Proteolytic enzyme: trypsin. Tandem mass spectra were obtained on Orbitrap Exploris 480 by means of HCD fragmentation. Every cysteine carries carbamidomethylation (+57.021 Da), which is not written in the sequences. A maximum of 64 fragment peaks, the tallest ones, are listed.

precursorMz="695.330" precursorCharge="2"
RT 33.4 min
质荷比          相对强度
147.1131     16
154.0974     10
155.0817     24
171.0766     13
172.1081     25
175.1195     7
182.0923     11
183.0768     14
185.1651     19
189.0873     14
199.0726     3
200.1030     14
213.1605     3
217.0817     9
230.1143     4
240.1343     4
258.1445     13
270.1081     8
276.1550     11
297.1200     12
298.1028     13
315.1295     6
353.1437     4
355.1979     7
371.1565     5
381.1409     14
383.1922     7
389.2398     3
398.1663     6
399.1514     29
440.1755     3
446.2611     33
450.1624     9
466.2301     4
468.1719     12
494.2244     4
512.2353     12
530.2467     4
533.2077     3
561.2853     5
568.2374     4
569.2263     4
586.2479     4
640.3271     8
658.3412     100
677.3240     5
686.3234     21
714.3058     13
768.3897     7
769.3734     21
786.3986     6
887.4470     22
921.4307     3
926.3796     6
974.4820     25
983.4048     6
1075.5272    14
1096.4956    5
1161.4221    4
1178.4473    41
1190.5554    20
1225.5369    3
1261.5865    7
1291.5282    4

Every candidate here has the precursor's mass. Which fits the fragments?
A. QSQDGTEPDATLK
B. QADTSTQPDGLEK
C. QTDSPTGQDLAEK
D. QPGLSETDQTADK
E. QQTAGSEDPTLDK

Candidate B.

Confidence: 99%
Peak annotations: y1 (147.1131); TS-18 internal (171.0766); a2 (172.1081); b2-18 (182.0923); b2-17 (183.0768); TS internal (189.0873); DT-18 internal (199.0726); b2 (200.1030); DT internal (217.0817); TQ internal (230.1143); y2-18 (258.1445); PDG internal (270.1081); y2 (276.1550); b3-18 (297.1200); b3-17 (298.1028); b3 (315.1295); PDGL internal (383.1922); y3 (389.2398); b4-18 (398.1663); b4-17 (399.1514); y4 (446.2611); PDGLE internal (512.2353); y5 (561.2853); b6-18 (586.2479); y6-18 (640.3271); y6 (658.3412); prec-18(2+) (686.3234); b7-18 (714.3058); y7-18 (768.3897); y7-17 (769.3734); y7 (786.3986); y8 (887.4470); b9-18 (926.3796); y9 (974.4820); b10-18 (983.4048); y10 (1075.5272); b11-18 (1096.4956); y11 (1190.5554); b12-18 (1225.5369); y12 (1261.5865)